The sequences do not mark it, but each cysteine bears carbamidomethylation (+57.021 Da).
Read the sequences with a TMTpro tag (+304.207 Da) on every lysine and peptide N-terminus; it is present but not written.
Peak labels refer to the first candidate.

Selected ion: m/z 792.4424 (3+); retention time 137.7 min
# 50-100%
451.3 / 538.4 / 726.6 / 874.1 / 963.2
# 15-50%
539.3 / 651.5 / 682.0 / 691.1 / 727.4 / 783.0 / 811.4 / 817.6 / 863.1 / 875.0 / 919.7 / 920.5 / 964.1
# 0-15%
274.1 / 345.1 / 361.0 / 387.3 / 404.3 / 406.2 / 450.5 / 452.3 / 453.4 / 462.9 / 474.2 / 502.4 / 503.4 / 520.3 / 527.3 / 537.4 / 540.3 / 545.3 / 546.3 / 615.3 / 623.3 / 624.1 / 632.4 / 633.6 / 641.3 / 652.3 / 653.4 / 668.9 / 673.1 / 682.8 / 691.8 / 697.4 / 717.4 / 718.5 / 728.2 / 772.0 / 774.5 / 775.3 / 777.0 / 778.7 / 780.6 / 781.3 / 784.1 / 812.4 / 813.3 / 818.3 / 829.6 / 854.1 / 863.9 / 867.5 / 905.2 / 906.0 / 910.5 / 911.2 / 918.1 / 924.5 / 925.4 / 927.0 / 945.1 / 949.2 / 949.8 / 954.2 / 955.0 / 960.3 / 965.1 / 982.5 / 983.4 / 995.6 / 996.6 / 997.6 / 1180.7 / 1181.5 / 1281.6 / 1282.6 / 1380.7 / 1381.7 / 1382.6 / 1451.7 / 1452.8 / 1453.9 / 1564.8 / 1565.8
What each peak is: 538.4: y2 | 963.2: b15^2+ | 726.6: b11^2+ | 451.3: y1 | 863.1: b13^2+ | 682.0: b10-H2O^2+ | 783.0: b12^2+ | 919.7: b14^2+ | 811.4: y4 | 651.5: y3 | 539.3: y2 iso1 | 691.1: b10^2+ | 452.3: y1 iso1 | 1380.7: b10 | 954.2: b15-H2O^2+ | 812.4: y4 iso1 | 924.5: y5 | 1381.7: b10 iso1 | 717.4: b11-H2O^2+ | 1451.7: b11 | 995.6: y6 | 1564.8: b12 | 982.5: b6 | 404.3: b1 | 996.6: y6 iso1 | 1452.8: b11 iso1 | 925.4: y5 iso1 | 462.9: y5^2+ | 632.4: b9-H2O^2+ | 520.3: y2-H2O | 983.4: b6 iso1 | 1565.8: b12 iso1 | 910.5: b14-H2O^2+ | 867.5: b5 | 697.4: y10^2+ | 927.0: y14-H2O^2+
Candidate sequences:
1. VTFSQDPTTVALCISK, probability 99%
Chemical formula: C93[13C]14H177N21[15N]4O32S; Monoisotopic mass: 2374.3063 Da; Precursor mass error: -0.4 ppm; Explained intensity: 67%; Species: Homo sapiens; Precursor neutral mass: 2374.305 Da; Residues whose order the peaks leave open: T2-Q5, P7-V10

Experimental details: The sample was prepared from Homo sapiens. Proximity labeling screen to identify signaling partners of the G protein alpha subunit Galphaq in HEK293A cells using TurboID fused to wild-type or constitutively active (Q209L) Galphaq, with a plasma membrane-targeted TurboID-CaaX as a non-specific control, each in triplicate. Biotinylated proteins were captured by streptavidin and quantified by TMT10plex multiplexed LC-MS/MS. Experimental condition: strain: HEK293A; material: cells; extract: streptavidin pulldown of biotinylated proteins; multiplexed conditions: Galphaq(Q209L)-TurboID, Galphaq(wild type)-TurboID, TurboID-CaaX control. Protease used: trypsin. Note that the data were acquired on Orbitrap Fusion with CID fragmentation. MS2 resolution: low (0.5 m/z tolerance).